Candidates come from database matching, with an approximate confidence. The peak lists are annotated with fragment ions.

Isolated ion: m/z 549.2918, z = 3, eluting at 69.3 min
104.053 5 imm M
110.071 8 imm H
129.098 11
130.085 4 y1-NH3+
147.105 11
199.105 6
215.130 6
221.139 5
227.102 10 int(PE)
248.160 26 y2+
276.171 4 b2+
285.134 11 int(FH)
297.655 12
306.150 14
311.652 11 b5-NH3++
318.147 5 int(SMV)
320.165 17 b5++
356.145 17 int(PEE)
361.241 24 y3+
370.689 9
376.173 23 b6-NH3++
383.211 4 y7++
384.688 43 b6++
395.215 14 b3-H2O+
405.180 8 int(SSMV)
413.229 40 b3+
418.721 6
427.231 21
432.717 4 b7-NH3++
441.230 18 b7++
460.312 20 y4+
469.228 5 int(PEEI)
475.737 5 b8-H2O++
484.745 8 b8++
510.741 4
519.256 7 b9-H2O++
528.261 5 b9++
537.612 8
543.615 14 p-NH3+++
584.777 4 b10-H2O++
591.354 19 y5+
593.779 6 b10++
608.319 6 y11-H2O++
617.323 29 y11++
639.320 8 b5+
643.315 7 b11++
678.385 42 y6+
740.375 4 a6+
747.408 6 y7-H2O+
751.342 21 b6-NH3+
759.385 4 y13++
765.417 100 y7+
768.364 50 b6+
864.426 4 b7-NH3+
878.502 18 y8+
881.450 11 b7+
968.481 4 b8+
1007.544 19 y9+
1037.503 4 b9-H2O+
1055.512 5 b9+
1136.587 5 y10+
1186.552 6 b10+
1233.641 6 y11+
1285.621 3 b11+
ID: KFHPEEISSMVLTK
Certainty: almost certain, 99%
Modified residues: none
Molecular formula: C74H120N18O22S
Theoretical neutral mass: 1644.8545 Da
Cleavages seen: 12 of 13
Residues whose order the peaks leave open: T13-K14

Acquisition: Taxon: Paramecium triaurelia. Recorded for this sample: strain: 51; material: whole cells; time: about 1.5 h before onset of autogamy; extract: anti-FLAG immunoprecipitation. Digestion enzyme: trypsin. Note that the instrument was LTQ Orbitrap Elite.